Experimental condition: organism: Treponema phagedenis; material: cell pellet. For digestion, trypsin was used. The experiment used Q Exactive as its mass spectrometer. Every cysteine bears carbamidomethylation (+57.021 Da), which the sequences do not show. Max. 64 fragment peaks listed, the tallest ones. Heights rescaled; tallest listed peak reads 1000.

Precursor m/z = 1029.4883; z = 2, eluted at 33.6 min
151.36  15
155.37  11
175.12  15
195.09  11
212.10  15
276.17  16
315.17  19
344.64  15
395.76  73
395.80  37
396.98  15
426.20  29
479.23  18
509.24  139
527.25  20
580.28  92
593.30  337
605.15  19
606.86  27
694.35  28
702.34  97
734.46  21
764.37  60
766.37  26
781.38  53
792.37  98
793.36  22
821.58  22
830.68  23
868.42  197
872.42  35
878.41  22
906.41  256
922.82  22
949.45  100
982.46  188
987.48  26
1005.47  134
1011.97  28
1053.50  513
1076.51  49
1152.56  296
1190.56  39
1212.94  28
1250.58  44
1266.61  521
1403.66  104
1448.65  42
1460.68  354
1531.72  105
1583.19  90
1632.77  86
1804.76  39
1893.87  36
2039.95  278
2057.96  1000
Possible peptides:
#1 [Gln->pyro-Glu]-QSVQTAGHNVANSSTPGYTR: 0.99
PTMs: cyclisation to pyroglutamate on the N-terminus
Chemical formula: C85H132N28O32
Theoretical neutral mass: 2056.9562 Da
Mass error: +2.8 ppm
Matched intensity: 83%
Fragment ions:
- 175.12: y1
- 195.09: int. GH
- 276.17: y2
- 315.17: int. SVQ
- 426.20: b4
- 509.24: b5-H2O
- 527.25: b5
- 580.28: b6-H2O
- 593.30: y5
- 694.35: y6
- 702.34: y13++
- 764.37: a8
- 766.37: y15++
- 781.38: y7
- 792.37: b8
- 868.42: y8
- 872.42: y17-NH3++
- 878.41: a9
- 906.41: b9
- 982.46: y9
- 1005.47: b10
- 1053.50: y10
- 1076.51: b11
- 1152.56: y11
- 1190.56: b12
- 1266.61: y12
- 1403.66: y13
- 1448.65: b15-NH3
- 1460.68: y14
- 1531.72: y15
- 1632.77: y16
- 2057.96: precursor